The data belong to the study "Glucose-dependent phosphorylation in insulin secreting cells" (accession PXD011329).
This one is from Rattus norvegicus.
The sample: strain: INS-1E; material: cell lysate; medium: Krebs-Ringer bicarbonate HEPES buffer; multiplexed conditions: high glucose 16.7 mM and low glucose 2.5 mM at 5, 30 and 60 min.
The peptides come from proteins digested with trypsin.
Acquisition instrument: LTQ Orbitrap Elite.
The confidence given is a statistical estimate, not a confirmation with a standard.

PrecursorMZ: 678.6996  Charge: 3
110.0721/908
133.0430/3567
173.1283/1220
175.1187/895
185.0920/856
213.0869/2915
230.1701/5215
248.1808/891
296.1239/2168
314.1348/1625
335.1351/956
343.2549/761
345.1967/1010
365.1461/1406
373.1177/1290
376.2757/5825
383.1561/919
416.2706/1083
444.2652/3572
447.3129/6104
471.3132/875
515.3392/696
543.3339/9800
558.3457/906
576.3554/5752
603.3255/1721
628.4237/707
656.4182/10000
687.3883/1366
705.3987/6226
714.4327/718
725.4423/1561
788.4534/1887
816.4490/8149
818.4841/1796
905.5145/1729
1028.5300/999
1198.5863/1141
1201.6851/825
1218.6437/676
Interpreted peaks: 133.0430 immonium C(cam), 185.0920 int PD-28, 213.0869 int PD, 230.1701 tag ion, 296.1239 int PDT-18, 314.1348 int PDT, 345.1967 b1, 373.1177 int C[Carbamidomethyl]PD, 376.2757 y1, 416.2706 a2, 444.2652 b2, 447.3129 y2, 515.3392 a3, 543.3339 b3, 558.3457 y3-18, 576.3554 y3, 628.4237 a4, 656.4182 b4, 687.3883 y4-18, 705.3987 y4, 788.4534 a5, 816.4490 b5, 818.4841 y5, 905.5145 y6, 1028.5300 b7, 1218.6437 y9
Top candidate: [TMT6plex]-DVVIC[Carbamidomethyl]PDTSLEEAK[TMT6plex]
Probability correct: 99%
Next best: none
Formula: C82[13C]8H150N18[15N]2O30S | Monoisotopic mass: 2033.0757 Da | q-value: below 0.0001 | From protein: Parkinson disease protein 7 homolog (Park7, O88767) | Protein's organism: Rattus norvegicus | Measured neutral mass: 2033.077 Da